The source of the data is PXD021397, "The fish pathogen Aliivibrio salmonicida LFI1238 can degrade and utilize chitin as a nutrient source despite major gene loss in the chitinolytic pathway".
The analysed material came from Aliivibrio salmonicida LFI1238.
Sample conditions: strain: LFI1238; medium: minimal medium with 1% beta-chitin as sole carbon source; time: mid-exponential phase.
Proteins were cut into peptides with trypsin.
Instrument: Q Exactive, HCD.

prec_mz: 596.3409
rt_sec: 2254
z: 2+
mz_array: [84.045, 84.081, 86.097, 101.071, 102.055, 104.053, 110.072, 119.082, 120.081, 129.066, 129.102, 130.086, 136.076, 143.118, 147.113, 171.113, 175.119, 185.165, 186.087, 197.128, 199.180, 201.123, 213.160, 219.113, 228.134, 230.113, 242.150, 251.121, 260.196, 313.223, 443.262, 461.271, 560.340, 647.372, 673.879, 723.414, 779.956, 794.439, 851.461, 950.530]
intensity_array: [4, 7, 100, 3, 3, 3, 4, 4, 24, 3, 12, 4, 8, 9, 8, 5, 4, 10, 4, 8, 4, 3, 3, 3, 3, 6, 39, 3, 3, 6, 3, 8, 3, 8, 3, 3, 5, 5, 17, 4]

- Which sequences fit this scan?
  AGLVGFSVSNLK
How sure: 99%
Competing matches: none found

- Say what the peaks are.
  86.097 Imm-L/I
242.150 b3
120.081 Imm-F
851.461 y8
129.102 y1-H2O
185.165 LV-CO internal
143.118 GL-CO internal
147.113 y1
461.271 y4
647.372 y6
84.081 Imm-K-NH3
171.113 GL internal
794.439 y7
130.086 y1-NH3
950.530 y9
101.071 a2
560.340 y5
129.066 b2
228.134 NL internal
260.196 y2
443.262 y4-H2O
213.160 LV internal

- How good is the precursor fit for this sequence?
  The expected m/z is 596.3402, making the error +1.1 ppm.

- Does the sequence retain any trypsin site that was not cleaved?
  None present.

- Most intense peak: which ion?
  m/z 86.097 corresponds to Imm-L/I, i.e. the immonium ion of leucine or isoleucine.